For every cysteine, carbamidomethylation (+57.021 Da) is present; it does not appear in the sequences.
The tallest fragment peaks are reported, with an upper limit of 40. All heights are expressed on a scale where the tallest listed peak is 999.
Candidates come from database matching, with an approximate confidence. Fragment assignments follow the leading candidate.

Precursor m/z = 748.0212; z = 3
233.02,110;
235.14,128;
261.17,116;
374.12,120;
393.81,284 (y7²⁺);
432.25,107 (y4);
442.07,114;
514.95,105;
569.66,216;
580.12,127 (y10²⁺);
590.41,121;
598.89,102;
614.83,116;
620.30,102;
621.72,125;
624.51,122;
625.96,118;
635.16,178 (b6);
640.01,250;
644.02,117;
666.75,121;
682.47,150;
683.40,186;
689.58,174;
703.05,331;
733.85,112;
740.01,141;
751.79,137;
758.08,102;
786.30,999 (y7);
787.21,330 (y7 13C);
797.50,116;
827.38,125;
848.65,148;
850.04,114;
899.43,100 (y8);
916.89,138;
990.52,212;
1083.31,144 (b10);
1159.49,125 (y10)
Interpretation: GFGCNVIGYDPYLPQEVADK
Probability correct: 0.90
PTMs: only the fixed ones | Theoretical neutral mass: 2241.0412 Da | Mass error: +0.2 ppm | Bonds covered: 5 of 19 | Source protein: 2-oxoglutarate reductase (pdxB, D6GSV7) | Residues: 159-178 | Protein's organism: Filifactor alocis | Order not fixed by the main ion series: G1-V6, I7-D10, P11-Y12, P14-E16, V17-K20

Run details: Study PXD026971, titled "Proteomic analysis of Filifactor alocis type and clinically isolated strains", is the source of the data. Taxonomy: Filifactor alocis. Sample conditions: material: cells; medium: fastidious anaerobe agar; time: 3 days; extract: tryptic digest (PreOmics iST). The digesting enzyme was trypsin. MS/MS on Orbitrap Fusion, fragmentation by HCD. Expect fragment mass errors of up to 0.5 m/z.